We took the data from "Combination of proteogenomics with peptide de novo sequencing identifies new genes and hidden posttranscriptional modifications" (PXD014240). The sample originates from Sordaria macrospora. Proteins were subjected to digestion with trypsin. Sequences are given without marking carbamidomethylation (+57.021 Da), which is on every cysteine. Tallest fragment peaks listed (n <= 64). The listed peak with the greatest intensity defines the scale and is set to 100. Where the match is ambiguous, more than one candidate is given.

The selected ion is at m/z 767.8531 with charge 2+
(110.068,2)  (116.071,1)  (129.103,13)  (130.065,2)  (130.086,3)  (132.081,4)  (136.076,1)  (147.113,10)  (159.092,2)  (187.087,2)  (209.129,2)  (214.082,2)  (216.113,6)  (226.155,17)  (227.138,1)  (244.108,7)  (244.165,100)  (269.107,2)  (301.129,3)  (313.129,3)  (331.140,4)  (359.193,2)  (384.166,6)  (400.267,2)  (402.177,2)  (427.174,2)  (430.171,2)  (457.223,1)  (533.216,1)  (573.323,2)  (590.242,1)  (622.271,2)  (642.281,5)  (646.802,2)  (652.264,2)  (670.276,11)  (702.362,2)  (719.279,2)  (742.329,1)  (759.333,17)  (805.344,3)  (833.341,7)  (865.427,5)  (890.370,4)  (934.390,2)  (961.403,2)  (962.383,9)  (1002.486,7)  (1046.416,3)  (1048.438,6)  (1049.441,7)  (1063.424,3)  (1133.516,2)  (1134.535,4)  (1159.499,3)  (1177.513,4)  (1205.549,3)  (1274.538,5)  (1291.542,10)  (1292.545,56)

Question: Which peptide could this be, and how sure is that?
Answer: GWSAMHYETLDPK (confidence 0.99)

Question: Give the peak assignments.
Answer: 244.165 is y2, 226.155 is y2-H2O, 759.333 is prec-NH3++, 129.103 is y1-H2O, 670.276 is b6, 147.113 is y1, 1291.542 is b11, 962.383 is b8, 244.108 is b2, 1002.486 is y8, 833.341 is b7, 216.113 is a2, 384.166 is b4-H2O, 865.427 is y7, 642.281 is a6, 331.140 is b3, 313.129 is b3-H2O, 301.129 is internal HY, 130.086 is y1-NH3, 1063.424 is b9, 805.344 is a7, 573.323 is y5, 359.193 is y3, 402.177 is b4, 702.362 is y6, 1133.516 is y9, 427.174 is internal SAMH, 269.107 is internal MH, 159.092 is immonium W, 430.171 is internal HYE, 934.390 is a8, 652.264 is b6-H2O, 136.076 is immonium Y, 533.216 is b5, 227.138 is y2-NH3

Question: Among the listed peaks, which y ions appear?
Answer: y1, y2, y3, y5, y6, y7, y8 and y9.